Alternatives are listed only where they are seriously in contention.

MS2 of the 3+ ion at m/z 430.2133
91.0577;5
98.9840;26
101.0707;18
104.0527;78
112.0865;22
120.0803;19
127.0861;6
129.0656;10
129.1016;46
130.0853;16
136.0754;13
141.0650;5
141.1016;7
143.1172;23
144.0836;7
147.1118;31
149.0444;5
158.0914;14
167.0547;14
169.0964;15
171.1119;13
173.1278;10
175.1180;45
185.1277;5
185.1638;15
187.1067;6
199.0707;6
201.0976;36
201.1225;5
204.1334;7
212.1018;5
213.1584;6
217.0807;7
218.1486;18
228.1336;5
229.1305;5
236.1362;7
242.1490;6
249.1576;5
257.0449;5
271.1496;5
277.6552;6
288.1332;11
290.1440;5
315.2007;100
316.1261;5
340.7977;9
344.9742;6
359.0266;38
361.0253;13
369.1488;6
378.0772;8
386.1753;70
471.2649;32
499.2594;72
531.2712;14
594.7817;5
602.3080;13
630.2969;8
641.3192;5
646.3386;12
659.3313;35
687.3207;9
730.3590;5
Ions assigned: internal-GA-CO at 101.0707, Imm-M at 104.0527, Imm-R-NH3 at 112.0865, internal-GA at 129.0656, y1-H2O at 129.1016, y1-NH3 at 130.0853, internal-PA-CO at 141.1016, y1 at 147.1118, internal-PA at 169.0964, internal-TD-H2O at 199.0707, y2-NH3 at 201.1225, internal-TD at 217.0807, y2 at 218.1486, b2 at 271.1496, y3 at 315.2007, b3-NH3 at 369.1488, b3 at 386.1753, a4 at 471.2649, b4 at 499.2594, y5 at 531.2712, y6 at 602.3080, b5 at 630.2969, y7-H2O at 641.3192, y7 at 659.3313, b6 at 687.3207
Interpretation: NRDLMGATDPAK
Assignment confidence: confident, 99%
Modifications: none
Chemical formula: C52H89N17O19S
Precursor mass error: -4.7 ppm
Bonds covered: 9 of 11
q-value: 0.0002
Protein match: Nucleoside diphosphate kinase (ndk, A0A0K2GCA5)
Protein's organism: Nitrospira moscoviensis

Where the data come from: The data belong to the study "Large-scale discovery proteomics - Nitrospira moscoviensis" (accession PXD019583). The sample derives from Nitrospira moscoviensis. The sample: run type: fraction series; strain: M-1; genome: NZ_CP011801.1; material: cells; medium: NOB mineral salts medium with nitrite; setting: membrane bioreactor, steady state; extract: soluble protein fraction, high pH reversed-phase fractionated; fraction: high pH fraction 2. The digesting enzyme was trypsin. MS/MS acquired on Q Exactive.